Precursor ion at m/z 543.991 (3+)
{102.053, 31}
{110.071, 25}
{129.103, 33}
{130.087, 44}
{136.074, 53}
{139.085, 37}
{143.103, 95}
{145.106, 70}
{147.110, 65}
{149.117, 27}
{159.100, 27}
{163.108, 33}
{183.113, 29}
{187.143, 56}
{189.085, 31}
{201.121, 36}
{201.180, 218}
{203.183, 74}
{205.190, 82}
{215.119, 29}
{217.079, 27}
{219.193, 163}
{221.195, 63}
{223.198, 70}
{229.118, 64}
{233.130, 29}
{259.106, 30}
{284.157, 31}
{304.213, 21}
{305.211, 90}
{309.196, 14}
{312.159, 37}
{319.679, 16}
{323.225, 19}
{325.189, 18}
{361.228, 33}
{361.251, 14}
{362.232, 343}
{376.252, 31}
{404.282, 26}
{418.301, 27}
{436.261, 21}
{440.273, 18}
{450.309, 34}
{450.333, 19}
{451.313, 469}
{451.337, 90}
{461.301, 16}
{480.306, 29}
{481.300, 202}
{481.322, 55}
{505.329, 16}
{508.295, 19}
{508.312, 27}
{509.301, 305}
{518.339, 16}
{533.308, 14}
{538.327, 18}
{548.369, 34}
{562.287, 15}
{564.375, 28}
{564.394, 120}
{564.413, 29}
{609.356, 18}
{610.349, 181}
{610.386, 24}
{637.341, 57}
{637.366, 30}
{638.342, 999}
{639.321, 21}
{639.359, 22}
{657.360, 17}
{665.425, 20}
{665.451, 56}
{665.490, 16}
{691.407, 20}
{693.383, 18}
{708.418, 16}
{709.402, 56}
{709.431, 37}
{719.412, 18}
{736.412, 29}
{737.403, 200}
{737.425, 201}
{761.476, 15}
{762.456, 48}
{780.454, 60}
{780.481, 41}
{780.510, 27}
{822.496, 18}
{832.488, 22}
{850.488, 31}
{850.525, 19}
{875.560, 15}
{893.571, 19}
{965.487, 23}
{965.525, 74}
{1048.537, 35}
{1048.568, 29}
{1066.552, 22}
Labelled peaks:
ion	m/z
immonium E	102.053
int(DT-CO)	189.085
int(EV-CO)	201.121
int(DT)	217.079
int(EV)	229.118
cleaved tag	305.211
b1	362.232
y1	451.313
a2	481.300
b2	509.301
p-NH3+++	538.327
y2	564.394
a3	610.349
b3	638.342
y3	665.451
b4-H2O	719.412
b4	737.403
y4-H2O	762.456
y4	780.481
a5	822.496
b5-H2O	832.488
b5	850.488
y5-H2O	875.560
y5	893.571
b6	965.525
b7-H2O	1048.568
b7	1066.552
Sequences that fit:
1) (itraq8)-GFEVIDTIK(itraq8) (0.99)
Modifications: an iTRAQ 8-plex tag on the N-terminus and an iTRAQ 8-plex tag on K9 | Calculated monoisotopic mass: 1628.9599 Da | Intensity explained: 55% | Neutral mass: 1628.951 Da | Stretches of unproven order: none

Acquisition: Biological source: Arachis hypogaea. The sample was digested using trypsin. The instrument was TripleTOF 5600.